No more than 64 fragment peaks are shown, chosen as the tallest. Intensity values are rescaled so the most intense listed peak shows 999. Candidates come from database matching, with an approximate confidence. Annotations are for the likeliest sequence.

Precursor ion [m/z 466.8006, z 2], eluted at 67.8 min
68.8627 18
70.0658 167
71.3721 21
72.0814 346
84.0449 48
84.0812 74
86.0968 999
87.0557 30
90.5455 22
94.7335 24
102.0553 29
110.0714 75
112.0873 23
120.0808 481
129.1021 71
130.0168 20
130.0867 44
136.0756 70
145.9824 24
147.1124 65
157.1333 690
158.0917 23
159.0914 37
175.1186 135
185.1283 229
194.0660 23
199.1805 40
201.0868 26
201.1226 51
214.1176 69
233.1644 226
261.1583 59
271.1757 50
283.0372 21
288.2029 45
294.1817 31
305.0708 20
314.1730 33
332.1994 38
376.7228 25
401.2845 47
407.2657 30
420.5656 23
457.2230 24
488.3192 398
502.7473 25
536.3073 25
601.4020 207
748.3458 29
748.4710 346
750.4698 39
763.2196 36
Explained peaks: 86.0968 is imm(L/I), 157.1333 is a2, 120.0808 is imm(F), 488.3192 is y4, 748.4710 is y6, 185.1283 is b2, 233.1644 is internal-IF-CO, 601.4020 is y5, 175.1186 is y1, 261.1583 is internal-IF, 201.1226 is internal-IS, 271.1757 is y2-NH3, 401.2845 is y3, 288.2029 is y2, 332.1994 is b3, 112.0873 is imm(R-NH3), 158.0917 is y1-NH3
Proposed sequence: AIFISLLR
Confidence: very strong, 99%
Modified residues: none; Formula: C45H77N11O10; Calculated monoisotopic mass: 931.5855 Da; Matched intensity: 70%; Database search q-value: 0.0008; Neutral mass: 931.587 Da

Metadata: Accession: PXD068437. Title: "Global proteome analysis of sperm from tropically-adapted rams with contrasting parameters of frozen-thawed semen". In terms of species, the sample is from Ovis aries. Proteolytic enzyme: trypsin. For these measurements the instrument was Q Exactive Plus.